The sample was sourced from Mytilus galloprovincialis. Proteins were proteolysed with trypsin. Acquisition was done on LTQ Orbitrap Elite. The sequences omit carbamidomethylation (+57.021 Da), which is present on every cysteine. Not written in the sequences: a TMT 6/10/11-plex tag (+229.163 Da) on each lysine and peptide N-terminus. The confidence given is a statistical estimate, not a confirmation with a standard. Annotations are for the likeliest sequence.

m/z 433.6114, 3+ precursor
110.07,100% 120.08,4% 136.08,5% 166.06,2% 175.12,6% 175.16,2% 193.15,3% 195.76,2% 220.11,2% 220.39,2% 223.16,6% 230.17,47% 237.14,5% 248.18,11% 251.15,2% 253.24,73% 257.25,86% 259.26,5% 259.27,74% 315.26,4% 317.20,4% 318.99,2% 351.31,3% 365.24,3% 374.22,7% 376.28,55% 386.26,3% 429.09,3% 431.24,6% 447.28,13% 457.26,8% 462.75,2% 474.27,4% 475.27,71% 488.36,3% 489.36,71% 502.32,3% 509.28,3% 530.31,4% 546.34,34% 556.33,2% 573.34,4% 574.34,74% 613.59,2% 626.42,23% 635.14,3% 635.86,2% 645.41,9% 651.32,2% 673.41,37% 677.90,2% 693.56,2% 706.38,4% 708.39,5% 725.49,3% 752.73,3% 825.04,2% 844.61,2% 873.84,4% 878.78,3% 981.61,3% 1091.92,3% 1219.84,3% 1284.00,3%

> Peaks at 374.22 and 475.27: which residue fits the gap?
The two peaks differ by 101.05; this matches threonine (T), residue mass 101.05.

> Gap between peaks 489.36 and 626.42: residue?
It works out to 137.06, which fits histidine (H) (residue mass 137.06).

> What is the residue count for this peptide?
It has 8 residues.

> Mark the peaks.
376.28	y1 +K
489.36	y2 +L
626.42	y3 +H
725.49	y4 +V
317.20	b1 +S
374.22	b2 +G
475.27	b3 +T
574.34	b4 +V
673.41	b5 +V
457.26	b3-H2O
556.33	b4-H2O
447.28	a3
546.34	a4
645.41	a5
223.16	internal-HL-CO
237.14	internal-VH
251.15	internal-HL
110.07	imm. H
230.17	cleaved tag

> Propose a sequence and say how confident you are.
SGTVVHLK
ID confidence: 99%

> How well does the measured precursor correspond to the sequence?
The error is 0.0 ppm relative to the theoretical m/z of 433.6114.